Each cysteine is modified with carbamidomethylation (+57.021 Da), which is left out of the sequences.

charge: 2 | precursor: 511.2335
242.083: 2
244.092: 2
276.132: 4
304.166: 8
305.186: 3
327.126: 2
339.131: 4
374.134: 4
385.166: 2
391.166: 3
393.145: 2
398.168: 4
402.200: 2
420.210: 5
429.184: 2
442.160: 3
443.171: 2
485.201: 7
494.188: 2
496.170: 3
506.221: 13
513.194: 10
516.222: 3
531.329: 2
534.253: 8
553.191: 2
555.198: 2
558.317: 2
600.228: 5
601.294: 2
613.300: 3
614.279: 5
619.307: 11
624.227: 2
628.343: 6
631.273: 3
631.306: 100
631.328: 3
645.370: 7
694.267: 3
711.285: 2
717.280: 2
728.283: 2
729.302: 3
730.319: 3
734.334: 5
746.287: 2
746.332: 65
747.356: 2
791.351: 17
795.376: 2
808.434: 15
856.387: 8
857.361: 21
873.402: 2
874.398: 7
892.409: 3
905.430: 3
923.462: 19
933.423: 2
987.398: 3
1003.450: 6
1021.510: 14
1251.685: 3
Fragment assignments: y(3) +ASK 305.19, y(4) +D 420.21, y(5) +N 534.25, y(6) +P 631.31, y(7) +D 746.33, y(8) +Q 874.40, b(2) +FQ 276.13, b(3) +D 391.17, b(6) +PND 717.28, y(4)-H2O 402.20, y(6)-H2O 613.30, y(6)-NH3 614.28, y(7)-NH3 729.30, y(8)-H2O 856.39, y(8)-NH3 857.36, y(8)-NH3++ 429.18, b(3)-NH3 374.13, int QD 244.09, int PNDA 398.17, int DPND 442.16, int PNDAS 485.20
Assignment: FQDPNDASK (99%)
Chemical formula: C43H64N12O17 | Cleavages seen: 6 of 8 | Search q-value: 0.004 | Measured neutral mass: 1020.452 Da | Order not shown by the fragments: A7-K9

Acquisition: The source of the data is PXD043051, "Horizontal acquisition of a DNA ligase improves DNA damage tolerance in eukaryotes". The biological source of the sample is Adineta vaga. Conditions of this sample: material: whole animal soluble protein extract. Digestion was done with trypsin. MS used: timsTOF Pro.